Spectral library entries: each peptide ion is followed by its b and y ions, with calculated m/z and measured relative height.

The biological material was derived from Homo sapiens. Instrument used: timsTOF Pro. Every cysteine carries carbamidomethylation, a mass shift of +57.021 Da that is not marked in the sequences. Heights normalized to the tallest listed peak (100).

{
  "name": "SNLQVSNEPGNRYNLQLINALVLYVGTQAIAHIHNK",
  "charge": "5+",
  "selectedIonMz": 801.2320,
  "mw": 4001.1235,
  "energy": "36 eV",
  "mass_to_charge": [443.225, 542.293, 595.325, 629.325, 644.860, 648.358, 648.818, 726.391, 730.350, 743.368, 782.933, 832.468, 832.479, 843.913, 872.411, 964.485, 981.550, 1078.048, 1113.567, 1189.644, 1219.643],
  "I": [28, 29, 47, 25, 100, 25, 25, 62, 33, 25, 43, 64, 36, 72, 37, 29, 23, 36, 53, 45, 27],
  "ann": ["b4", "b5", "y11(2+)", "b6", "y12(2+)", "y5", "b12(2+)", "y13(2+)", "b13(2+)", "b7", "y14(2+)", "y15(2+)", "y7", "b15(2+)", "b8", "b17(2+)", "y18(2+)", "b19(2+)", "b20(2+)", "y11", "b22(2+)"]
}

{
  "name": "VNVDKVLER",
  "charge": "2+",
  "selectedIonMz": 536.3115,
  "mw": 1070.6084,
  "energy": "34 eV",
  "mass_to_charge": [214.119, 417.246, 516.314, 644.409, 759.436, 858.504, 972.547],
  "I": [73, 54, 69, 23, 100, 47, 41],
  "ann": ["b2", "y3", "y4", "y5", "y6", "y7", "y8"]
}

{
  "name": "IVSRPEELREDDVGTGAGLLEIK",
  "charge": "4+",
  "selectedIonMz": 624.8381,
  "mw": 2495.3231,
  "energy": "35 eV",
  "mass_to_charge": [389.239, 502.324, 662.846, 672.429, 720.360, 743.466, 769.894, 798.405, 800.488, 811.431, 877.439, 901.535, 924.515, 941.469, 958.557],
  "I": [50, 62, 12, 46, 100, 46, 45, 62, 5, 38, 76, 21, 16, 59, 42],
  "ann": ["y3", "y4", "b11(2+)", "y6", "b12(2+)", "y7", "b13(2+)", "b14(2+)", "y8", "b7", "b16(2+)", "y9", "b8", "b18(2+)", "y10"]
}

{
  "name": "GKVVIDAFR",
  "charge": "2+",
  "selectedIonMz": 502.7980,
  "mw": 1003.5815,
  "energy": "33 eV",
  "mass_to_charge": [384.261, 393.224, 508.251, 621.336, 720.404, 819.472, 830.477],
  "I": [39, 24, 45, 54, 100, 70, 23],
  "ann": ["b4", "y3", "y4", "y5", "y6", "y7", "b8"]
}

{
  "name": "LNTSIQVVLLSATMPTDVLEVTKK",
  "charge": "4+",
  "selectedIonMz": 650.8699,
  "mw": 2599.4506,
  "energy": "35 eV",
  "mass_to_charge": [275.208, 329.182, 529.298, 565.327, 604.366, 657.357, 717.451, 756.425, 760.405, 816.519, 855.493, 931.546, 1032.594, 1129.646, 1260.687],
  "I": [53, 44, 54, 100, 36, 7, 57, 57, 20, 49, 66, 37, 52, 46, 43],
  "ann": ["y2", "b3", "b5", "y10(2+)", "y5", "b6", "y6", "b7", "y14(2+)", "y7", "b8", "y8", "y9", "y10", "y11"]
}